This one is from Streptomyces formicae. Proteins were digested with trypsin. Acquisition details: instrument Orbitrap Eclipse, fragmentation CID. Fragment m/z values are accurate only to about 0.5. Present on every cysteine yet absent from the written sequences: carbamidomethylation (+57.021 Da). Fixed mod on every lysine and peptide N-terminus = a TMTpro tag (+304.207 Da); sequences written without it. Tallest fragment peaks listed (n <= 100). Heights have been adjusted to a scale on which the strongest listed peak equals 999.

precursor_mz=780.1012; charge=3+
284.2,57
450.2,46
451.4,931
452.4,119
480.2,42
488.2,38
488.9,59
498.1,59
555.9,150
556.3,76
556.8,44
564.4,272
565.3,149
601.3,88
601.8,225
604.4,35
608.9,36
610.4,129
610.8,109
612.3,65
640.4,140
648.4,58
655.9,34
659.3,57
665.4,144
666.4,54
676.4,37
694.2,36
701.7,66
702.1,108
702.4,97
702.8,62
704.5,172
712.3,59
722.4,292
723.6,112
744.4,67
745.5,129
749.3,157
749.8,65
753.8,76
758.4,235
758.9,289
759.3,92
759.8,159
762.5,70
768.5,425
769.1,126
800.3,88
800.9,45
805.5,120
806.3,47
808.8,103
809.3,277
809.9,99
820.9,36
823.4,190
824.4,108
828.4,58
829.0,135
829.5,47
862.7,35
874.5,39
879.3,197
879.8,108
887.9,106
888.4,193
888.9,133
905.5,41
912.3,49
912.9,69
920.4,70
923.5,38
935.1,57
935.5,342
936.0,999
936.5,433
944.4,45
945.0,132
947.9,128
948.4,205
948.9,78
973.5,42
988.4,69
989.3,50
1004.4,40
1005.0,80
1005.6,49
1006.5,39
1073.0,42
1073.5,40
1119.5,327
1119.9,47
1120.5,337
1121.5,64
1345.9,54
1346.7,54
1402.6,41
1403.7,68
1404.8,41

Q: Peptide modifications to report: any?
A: Negative.

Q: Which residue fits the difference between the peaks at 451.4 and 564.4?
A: The separation is 113.0, consistent with leucine or isoleucine (L/I) at residue mass 113.1.

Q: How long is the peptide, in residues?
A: 16 residues long.

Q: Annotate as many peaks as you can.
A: [(451.4, "y1 +K"), (564.4, "y2 +L"), (665.4, "y3 +T"), (722.4, "y4 +G"), (823.4, "y5 +T"), (936.5, "y6 +L"), (610.4, "y9++ +PEG"), (604.4, "b2 +WI"), (1005.6, "b6"), (1119.5, "b7 +N"), (608.9, "b8++ +P"), (1402.6, "b10 +EG"), (702.1, "b10++"), (758.9, "b11++ +L"), (809.3, "b12++ +T"), (888.4, "b14++ +GT"), (945.0, "b15++ +L"), (648.4, "y3-NH3"), (704.5, "y4-H2O"), (805.5, "y5-H2O"), (601.3, "y9-H2O++"), (749.3, "b11-H2O++"), (935.5, "b15-H2O++"), (452.4, "y1 isotope"), (666.4, "y3 isotope"), (723.6, "y4 isotope"), (806.3, "y5-H2O isotope"), (824.4, "y5 isotope"), (1006.5, "b6 isotope")]

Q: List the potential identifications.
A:
1. WIADNTNPEGLTGTLK: secure

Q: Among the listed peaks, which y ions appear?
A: y1, y2, y3, y4, y5, y6 and y9.

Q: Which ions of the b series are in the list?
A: b2, b6, b7, b8, b10, b11, b12, b14 and b15.

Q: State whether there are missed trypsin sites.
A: No missed cleavages.